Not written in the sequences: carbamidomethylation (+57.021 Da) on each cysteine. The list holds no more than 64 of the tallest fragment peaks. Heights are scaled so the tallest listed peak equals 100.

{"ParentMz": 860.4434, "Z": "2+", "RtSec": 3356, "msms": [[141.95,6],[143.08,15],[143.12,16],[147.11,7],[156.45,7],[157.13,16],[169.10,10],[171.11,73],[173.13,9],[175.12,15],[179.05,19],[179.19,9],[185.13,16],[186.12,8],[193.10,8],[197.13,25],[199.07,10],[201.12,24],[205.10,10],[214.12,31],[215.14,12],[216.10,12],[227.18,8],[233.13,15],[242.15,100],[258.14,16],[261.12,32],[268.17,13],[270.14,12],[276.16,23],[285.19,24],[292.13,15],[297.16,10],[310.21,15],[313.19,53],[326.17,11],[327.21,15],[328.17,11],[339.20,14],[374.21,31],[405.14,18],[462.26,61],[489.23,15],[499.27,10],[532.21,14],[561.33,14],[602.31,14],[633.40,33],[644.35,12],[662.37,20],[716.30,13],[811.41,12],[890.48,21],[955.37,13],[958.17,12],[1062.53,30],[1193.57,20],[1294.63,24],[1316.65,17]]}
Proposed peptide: VAAAITMGDLDTVSVEK (confidence 99%)
Mods: none | Molecular formula: C73H126N18O27S | Mass error: -2.2 ppm | Intensity explained: 60% | Bond coverage: 12 of 16 | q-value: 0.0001 | Source protein: Protein KES1 (MMYC01_201048, A0A175WFK8) | Protein positions: 310-326 | Observed mass: 1718.872 Da
Peaks accounted for: 143.08 internal AA, 143.12 a2, 147.11 y1, 157.13 internal AI-CO, 171.11 b2, 173.13 internal TV-CO, 185.13 internal AI, 197.13 internal IT-H2O, 201.12 internal TV, 214.12 internal AAA, 215.14 internal IT, 242.15 b3, 258.14 y2-H2O, 276.16 y2, 285.19 a4, 313.19 b4, 327.21 internal AAAI, 405.14 internal TMGD, 462.26 y4, 561.33 y5, 662.37 y6, 890.48 y8, 1062.53 y10, 1193.57 y11, 1294.63 y12

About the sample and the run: Material from Madurella mycetomatis was analysed. Conditions of this sample: strain: MM55; material: mycelia; treatment: iron limitation; time: 7 days; medium: iron-deplete yeast nitrogen base with glucose and glutamine, pH 6.5; extract: SDS lysate, FASP tryptic digest. Proteins were digested with trypsin. Note that the data were acquired on Q Exactive with HCD fragmentation.